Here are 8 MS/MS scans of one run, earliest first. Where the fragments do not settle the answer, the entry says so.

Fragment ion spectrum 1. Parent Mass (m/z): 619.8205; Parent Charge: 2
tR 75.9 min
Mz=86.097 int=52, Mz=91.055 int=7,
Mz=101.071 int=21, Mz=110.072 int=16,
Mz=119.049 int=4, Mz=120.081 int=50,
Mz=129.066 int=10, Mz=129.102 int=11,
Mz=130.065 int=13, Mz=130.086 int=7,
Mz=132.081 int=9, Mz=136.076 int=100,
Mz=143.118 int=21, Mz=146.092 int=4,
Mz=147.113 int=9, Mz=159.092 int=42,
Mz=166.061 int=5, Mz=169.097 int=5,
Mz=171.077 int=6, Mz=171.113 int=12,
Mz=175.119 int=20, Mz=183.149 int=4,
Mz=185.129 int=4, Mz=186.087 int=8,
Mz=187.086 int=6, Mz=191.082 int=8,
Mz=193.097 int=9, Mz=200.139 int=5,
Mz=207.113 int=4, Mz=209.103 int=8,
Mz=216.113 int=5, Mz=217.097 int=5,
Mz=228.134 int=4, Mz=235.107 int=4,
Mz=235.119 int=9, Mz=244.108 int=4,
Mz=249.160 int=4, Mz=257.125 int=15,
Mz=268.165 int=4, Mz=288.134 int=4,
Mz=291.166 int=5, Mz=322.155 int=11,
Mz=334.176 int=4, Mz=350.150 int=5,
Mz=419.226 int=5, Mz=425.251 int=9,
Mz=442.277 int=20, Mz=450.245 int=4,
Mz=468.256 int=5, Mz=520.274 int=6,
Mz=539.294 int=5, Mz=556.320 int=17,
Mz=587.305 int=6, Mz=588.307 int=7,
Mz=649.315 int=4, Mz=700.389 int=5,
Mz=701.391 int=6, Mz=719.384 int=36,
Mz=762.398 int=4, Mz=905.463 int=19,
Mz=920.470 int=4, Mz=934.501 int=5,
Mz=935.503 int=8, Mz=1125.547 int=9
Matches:
#1 GIFSALETQGSK via the M+1 peak, highly likely
Modified residues: none; Bond coverage: 8 of 11; Order taken from the database: G1-I2, S4-A5, G10-S11
Marked peaks: 86.097 -> immonium L/I, 101.071 -> immonium Q, 120.081 -> immonium F, 129.102 -> y1-H2O, 130.086 -> y1-NH3, 143.118 -> a2, 147.113 -> y1, 171.113 -> b2, 291.166 -> y3, 419.226 -> y4, 520.274 -> y5, 649.315 -> y6, 762.398 -> y7, 920.470 -> y9

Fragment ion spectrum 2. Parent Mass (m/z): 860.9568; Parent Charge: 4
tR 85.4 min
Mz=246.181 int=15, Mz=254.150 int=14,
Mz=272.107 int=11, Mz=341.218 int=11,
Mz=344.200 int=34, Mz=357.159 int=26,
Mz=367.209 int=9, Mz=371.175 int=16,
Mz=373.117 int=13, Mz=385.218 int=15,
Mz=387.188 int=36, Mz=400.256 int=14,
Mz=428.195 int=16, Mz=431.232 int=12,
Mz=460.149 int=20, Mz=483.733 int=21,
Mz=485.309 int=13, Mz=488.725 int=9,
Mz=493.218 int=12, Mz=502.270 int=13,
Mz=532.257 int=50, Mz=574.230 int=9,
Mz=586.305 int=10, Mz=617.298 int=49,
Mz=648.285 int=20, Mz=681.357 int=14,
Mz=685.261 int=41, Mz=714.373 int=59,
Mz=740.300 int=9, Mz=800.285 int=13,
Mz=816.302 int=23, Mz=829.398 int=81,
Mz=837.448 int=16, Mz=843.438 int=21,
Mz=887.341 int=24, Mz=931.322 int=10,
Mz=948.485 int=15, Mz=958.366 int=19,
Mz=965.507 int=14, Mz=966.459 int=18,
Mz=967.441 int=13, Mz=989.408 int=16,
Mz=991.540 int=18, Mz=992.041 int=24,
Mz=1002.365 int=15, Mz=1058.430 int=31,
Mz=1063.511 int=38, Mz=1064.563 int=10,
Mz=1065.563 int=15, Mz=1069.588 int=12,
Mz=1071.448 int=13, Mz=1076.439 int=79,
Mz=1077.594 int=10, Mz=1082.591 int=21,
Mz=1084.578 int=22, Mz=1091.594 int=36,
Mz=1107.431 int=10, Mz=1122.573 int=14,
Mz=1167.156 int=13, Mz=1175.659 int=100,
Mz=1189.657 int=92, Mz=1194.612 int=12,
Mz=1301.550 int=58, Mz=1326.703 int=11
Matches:
#1 ESAIRALQSAGLEVTAIRDVTPVPHN[Deamidated]GC[Carbamidomethyl]RPPK, highly likely
Modified residues: deamidation on N26 and carbamidomethylation on C28; Error: -0.4 ppm; Bond coverage: 10 of 31; Order taken from the database: E1-G11, V14-D19, V20-T21, P22-V23, G27-R29, P30-K32
Marked peaks: 341.218 -> y3, 385.218 -> internal IRD, 483.733 -> y8^2+, 532.257 -> y9^2+, 714.373 -> y6, 829.398 -> y7, 966.459 -> y8, 991.540 -> b19^2+, 992.041 -> b19^2+ 13C, 1063.511 -> y9, 1082.591 -> b21-H2O^2+, 1084.578 -> b11, 1091.594 -> b21^2+, 1122.573 -> y20^2+, 1189.657 -> b23^2+, 1326.703 -> b13

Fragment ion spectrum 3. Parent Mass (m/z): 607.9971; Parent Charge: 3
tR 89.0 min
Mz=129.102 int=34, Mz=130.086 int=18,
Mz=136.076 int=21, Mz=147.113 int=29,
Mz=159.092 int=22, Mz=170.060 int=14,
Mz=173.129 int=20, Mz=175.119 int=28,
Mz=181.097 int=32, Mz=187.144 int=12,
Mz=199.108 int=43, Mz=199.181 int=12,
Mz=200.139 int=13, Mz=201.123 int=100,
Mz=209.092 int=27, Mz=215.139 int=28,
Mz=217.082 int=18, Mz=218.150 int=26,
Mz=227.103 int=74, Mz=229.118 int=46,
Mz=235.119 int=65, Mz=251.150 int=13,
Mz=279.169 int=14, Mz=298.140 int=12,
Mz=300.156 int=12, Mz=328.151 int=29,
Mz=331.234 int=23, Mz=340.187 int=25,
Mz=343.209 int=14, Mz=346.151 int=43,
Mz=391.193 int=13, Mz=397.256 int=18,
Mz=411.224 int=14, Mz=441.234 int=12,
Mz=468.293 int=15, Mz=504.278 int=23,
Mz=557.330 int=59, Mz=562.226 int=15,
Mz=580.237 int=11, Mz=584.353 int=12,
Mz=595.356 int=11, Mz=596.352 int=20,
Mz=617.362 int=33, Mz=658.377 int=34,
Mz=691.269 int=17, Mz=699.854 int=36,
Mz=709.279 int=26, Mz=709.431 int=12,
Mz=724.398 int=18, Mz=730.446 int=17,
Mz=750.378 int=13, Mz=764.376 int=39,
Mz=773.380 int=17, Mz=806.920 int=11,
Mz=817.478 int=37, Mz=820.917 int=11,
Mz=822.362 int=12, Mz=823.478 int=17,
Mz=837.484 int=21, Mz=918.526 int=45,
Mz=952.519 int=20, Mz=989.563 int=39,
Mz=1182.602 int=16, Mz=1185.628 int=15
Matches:
#1 EPITDLSLENIQAHLK via the M+1 peak, almost certain
Modified residues: none; Bond coverage: 10 of 15; Order taken from the database: E1-P2, D5-L8, H14-L15
Marked peaks: 129.102 -> y1-H2O, 130.086 -> y1-NH3, 147.113 -> y1, 199.108 -> a2, 209.092 -> b2-H2O, 227.103 -> b2, 340.187 -> b3, 397.256 -> y3, 441.234 -> b4, 468.293 -> y4, 596.352 -> y5, 709.431 -> y6, 823.478 -> y7, 952.519 -> y8

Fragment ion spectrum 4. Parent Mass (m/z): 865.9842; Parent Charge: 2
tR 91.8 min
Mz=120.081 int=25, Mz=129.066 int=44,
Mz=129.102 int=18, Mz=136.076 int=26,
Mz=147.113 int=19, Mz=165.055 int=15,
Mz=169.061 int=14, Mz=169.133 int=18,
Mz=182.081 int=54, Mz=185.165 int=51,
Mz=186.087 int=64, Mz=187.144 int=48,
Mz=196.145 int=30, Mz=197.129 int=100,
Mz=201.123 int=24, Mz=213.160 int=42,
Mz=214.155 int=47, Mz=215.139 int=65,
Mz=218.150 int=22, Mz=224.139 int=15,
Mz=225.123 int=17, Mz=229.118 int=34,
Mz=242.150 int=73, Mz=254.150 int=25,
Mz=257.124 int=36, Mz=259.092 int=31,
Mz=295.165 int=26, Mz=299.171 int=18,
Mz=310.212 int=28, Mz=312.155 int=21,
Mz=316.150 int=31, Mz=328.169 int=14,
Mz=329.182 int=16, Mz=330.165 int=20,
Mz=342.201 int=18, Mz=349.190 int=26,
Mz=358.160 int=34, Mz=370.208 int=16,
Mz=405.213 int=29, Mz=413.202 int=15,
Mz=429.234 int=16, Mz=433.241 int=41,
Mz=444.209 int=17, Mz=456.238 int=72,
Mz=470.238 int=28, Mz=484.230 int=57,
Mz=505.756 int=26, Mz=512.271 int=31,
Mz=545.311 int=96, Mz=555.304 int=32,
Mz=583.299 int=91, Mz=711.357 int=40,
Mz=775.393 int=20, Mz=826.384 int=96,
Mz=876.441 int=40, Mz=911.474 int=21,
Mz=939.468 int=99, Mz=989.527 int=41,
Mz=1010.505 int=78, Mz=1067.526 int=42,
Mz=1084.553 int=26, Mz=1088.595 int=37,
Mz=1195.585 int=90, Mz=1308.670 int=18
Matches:
#1 ITITDVVLTNDLSQAK, almost certain
Modified residues: none; Error: +4.4 ppm; Bond coverage: 8 of 15; Order taken from the database: I1-T2, I3-V6, N10-L12, S13-Q14
Marked peaks: 129.102 -> y1-H2O, 147.113 -> y1, 187.144 -> a2, 197.129 -> b2-H2O, 201.123 -> y2-NH3, 215.139 -> b2, 218.150 -> y2, 310.212 -> b3-H2O, 312.155 -> internal ITD-H2O, 316.150 -> internal TDV, 329.182 -> y3-NH3, 330.165 -> internal ITD, 429.234 -> internal ITDV, 433.241 -> y4, 444.209 -> internal LTND, 775.393 -> y7, 876.441 -> y8, 989.527 -> y9, 1088.595 -> y10

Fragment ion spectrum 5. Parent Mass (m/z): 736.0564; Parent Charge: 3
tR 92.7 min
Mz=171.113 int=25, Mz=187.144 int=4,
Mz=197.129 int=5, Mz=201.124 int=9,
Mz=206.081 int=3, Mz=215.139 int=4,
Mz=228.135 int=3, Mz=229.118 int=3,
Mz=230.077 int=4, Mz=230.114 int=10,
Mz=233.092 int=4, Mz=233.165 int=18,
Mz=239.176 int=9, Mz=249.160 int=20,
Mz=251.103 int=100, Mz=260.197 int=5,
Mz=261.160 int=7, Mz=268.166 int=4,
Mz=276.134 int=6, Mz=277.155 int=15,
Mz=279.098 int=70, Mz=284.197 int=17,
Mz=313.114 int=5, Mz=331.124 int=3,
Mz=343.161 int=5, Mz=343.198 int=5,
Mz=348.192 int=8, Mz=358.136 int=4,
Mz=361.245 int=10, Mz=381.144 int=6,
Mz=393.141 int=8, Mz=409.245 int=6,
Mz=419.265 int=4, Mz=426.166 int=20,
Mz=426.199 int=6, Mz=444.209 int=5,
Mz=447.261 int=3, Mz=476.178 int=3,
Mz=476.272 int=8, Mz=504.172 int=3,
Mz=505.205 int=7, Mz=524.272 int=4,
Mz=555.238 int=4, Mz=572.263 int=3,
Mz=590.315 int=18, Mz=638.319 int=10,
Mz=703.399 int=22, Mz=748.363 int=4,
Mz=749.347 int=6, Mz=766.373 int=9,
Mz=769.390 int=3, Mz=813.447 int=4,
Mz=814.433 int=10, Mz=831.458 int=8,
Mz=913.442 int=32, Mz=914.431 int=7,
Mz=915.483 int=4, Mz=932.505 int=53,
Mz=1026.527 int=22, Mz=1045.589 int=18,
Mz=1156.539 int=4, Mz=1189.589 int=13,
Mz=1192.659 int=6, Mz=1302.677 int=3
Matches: none found

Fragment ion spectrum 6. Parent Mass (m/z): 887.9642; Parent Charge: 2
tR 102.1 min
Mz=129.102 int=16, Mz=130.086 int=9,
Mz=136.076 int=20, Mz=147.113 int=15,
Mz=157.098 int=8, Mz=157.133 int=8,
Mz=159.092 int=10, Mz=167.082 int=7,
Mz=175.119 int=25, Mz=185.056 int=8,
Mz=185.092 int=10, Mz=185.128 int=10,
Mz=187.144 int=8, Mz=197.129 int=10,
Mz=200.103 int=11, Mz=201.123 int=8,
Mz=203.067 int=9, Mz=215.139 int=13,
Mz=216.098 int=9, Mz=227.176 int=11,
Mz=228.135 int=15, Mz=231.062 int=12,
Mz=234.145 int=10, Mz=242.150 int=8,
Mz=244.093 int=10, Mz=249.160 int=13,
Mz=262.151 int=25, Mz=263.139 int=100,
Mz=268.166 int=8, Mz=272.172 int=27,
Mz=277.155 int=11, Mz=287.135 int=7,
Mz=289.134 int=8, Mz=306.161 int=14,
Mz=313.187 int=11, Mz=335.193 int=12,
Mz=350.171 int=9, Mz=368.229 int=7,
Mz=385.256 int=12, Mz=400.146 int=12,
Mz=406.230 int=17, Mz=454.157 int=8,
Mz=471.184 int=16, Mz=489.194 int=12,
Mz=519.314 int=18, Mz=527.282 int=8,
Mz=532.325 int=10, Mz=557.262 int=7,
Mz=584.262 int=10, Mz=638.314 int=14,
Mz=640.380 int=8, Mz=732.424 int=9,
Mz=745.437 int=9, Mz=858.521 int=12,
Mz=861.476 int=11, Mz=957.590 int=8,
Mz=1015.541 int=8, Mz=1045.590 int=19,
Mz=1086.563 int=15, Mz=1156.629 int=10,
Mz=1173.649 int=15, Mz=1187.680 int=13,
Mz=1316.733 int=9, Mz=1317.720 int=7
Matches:
#1 SN[Deamidated]SQAIQAIENVLATSK, highly likely
Modified residues: deamidation on N2; Error: +1.7 ppm; Bond coverage: 11 of 16; Order taken from the database: S1-N2, S3-A5, A8-I9, N11-V12
Marked peaks: 129.102 -> y1-H2O, 130.086 -> y1-NH3, 147.113 -> y1, 185.056 -> b2-H2O, 203.067 -> b2, 234.145 -> y2, 287.135 -> internal SQA, 313.187 -> internal QAI, 335.193 -> y3, 400.146 -> b4-H2O, 406.230 -> y4, 471.184 -> b5-H2O, 489.194 -> b5, 519.314 -> y5, 584.262 -> b6-H2O, 732.424 -> y7, 861.476 -> y8, 1045.590 -> y10, 1156.629 -> y11-NH3, 1173.649 -> y11

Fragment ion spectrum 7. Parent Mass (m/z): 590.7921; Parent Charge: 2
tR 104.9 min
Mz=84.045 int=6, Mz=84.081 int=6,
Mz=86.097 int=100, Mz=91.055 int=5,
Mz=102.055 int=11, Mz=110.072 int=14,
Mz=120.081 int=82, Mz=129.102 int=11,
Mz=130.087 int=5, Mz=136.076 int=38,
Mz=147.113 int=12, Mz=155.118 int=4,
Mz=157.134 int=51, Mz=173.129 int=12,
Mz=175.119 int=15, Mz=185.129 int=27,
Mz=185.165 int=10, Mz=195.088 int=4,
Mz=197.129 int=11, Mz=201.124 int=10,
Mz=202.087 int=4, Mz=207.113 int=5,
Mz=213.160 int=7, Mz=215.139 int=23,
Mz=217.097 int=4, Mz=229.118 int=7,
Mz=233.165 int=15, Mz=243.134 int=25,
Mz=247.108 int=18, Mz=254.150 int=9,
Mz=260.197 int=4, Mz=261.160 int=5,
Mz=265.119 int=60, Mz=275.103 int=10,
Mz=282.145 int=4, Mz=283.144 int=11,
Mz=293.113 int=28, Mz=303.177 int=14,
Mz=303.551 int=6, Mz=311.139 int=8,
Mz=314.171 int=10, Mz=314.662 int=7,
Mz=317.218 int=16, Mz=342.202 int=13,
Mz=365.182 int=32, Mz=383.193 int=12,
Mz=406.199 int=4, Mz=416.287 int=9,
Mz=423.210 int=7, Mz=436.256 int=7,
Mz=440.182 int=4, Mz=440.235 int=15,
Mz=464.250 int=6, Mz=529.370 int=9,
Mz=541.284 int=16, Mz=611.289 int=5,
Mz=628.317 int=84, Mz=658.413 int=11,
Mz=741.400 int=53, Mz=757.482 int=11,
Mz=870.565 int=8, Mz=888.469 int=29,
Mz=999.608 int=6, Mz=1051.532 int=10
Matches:
#1 EYFISTHGAR, almost certain
Modified residues: none; Error: +2.0 ppm; Bond coverage: 8 of 9; Order taken from the database: G8-A9
Marked peaks: 84.045 -> immonium E-H2O, 86.097 -> immonium L/I, 102.055 -> a1, 110.072 -> immonium H, 120.081 -> immonium F, 136.076 -> immonium Y, 173.129 -> internal IS-CO, 175.119 -> y1, 195.088 -> internal HG, 201.124 -> internal IS, 233.165 -> internal FI-CO, 261.160 -> internal FI, 265.119 -> a2, 275.103 -> b2-H2O, 283.144 -> internal YF-CO, 293.113 -> b2, 303.177 -> y3, 311.139 -> internal YF, 314.662 -> y6^2+, 423.210 -> y4-NH3, 440.182 -> b3, 440.235 -> y4, 541.284 -> y5, 611.289 -> y6-NH3, 628.317 -> y6, 741.400 -> y7, 888.469 -> y8, 1051.532 -> y9

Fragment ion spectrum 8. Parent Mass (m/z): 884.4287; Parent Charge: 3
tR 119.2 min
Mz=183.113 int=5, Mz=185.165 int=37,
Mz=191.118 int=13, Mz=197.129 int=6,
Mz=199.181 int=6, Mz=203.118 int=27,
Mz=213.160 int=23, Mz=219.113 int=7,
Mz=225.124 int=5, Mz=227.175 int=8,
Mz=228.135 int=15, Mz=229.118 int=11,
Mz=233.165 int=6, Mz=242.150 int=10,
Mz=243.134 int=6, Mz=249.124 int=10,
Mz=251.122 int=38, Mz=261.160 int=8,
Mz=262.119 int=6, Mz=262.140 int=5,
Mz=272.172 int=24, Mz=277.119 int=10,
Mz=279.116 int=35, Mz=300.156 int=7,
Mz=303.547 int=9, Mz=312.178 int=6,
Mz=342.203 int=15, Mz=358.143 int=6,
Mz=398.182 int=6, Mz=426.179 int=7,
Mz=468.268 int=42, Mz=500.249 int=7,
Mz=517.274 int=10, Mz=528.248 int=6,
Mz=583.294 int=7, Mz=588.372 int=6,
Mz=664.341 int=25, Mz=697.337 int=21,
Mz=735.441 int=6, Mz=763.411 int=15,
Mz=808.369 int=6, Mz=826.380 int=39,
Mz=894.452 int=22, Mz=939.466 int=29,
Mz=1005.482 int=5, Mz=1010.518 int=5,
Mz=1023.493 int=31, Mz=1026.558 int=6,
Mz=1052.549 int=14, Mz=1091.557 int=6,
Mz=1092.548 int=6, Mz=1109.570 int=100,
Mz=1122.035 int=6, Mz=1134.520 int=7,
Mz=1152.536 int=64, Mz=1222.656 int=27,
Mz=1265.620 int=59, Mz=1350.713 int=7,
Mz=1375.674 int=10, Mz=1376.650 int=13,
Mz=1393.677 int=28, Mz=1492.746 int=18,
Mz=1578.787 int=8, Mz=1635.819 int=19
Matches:
#1 AFFDPNTEMGLTETAYQFTAGVLK, about even
Marked peaks: 191.118 -> a2, 219.113 -> b2, 588.372 -> y6, 735.441 -> y7, 1026.558 -> y9

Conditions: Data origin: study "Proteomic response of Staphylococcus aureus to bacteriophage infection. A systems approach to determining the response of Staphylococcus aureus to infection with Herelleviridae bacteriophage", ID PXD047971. Source species: Staphylococcus aureus. Sample conditions: strain: SA191REV (sequence type 239); material: cells; medium: LB. Enzymatic digestion was performed using trypsin. Instrument: Q Exactive HF.